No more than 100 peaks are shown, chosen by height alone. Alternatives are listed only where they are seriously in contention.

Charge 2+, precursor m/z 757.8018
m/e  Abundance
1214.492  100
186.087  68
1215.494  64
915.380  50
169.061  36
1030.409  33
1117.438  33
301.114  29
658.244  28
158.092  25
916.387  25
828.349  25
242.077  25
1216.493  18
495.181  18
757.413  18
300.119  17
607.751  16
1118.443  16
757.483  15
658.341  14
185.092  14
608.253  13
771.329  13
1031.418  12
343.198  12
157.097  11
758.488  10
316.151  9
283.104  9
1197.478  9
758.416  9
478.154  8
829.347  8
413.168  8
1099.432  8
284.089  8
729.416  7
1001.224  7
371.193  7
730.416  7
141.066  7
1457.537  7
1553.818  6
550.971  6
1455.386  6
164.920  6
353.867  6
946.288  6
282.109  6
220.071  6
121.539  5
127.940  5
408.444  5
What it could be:
#1 NADPSDSGLYC[Carbamidomethyl]C[Carbamidomethyl]R (confidence 99%)
Modifications: carbamidomethylation on C11 and carbamidomethylation on C12; Monoisotopic mass: 1513.5926 Da; Mass error: -2.3 ppm; Intensity explained: 76%; Cleavages seen: 9 of 12; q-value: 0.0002; Observed mass: 1513.589 Da
Peak identities: y3 +C[Carbamidomethyl]C[Carbamidomethyl]R (495.181); y4 +Y (658.244); y5 +L (771.329); y6 +G (828.349); y7 +S (915.380); y8 +D (1030.409); y9 +S (1117.438); y10 +P (1214.492); y10(2+) (607.751); b2 +NA (186.087); b3 +D (301.114); y3-NH3 (478.154); y9-H2O (1099.432); b2-NH3 (169.061); b3-H2O (283.104); b3-NH3 (284.089); a2 (158.092); PS-CO internal (157.097); PS internal (185.092); DPS-H2O internal (282.109); DPS internal (300.119); y10(2+) isotope (608.253); y6 isotope (829.347); y7 isotope (916.387); y8 isotope (1031.418); y9 isotope (1118.443); y10 isotope (1215.494); y10 2nd isotope (1216.493)

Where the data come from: Digestion was done with trypsin. Instrument of acquisition: Q Exactive.